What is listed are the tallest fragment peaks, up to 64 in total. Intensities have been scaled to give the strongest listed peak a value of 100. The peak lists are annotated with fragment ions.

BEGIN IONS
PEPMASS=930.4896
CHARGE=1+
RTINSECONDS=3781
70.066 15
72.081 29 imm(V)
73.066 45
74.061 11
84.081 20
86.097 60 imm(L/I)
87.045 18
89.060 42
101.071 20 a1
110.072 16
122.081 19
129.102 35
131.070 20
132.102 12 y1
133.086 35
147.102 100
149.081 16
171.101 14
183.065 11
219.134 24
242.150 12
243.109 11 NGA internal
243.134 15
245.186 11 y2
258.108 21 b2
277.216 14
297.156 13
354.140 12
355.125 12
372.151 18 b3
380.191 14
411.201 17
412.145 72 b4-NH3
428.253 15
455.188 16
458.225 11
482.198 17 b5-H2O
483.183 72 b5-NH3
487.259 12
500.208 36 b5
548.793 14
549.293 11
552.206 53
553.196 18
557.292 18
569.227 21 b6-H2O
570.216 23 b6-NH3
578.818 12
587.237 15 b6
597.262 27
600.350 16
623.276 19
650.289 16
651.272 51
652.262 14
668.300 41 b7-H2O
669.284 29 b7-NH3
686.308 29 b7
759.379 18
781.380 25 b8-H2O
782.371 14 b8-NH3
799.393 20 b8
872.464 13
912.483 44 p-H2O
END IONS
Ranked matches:
1. QENGASVIL (prob. 0.99)
Formula: C39H67N11O15; Theoretical neutral mass: 929.4818 Da; Explained intensity: 41%; Cleavages seen: 6 of 8; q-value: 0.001; From protein: Elongation factor 1-delta (EEF1D, P29692); Observed mass: 929.482 Da; Stretches of unproven order: Q1-E2, G4-A5

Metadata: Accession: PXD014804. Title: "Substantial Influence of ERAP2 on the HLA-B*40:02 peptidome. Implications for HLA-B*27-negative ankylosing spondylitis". The sample analysed here came from Homo sapiens. Conditions of this sample: strain: HMy2.C1R transfected with HLA-B*40:02; material: B lymphoblastoid cells; extract: HLA class I-bound peptides (W6/32 immunoaffinity, acid elution). Keep in mind that nobody digested this sample with a protease before measuring it. The fragmentation method was HCD, and the measurements were made on Q Exactive.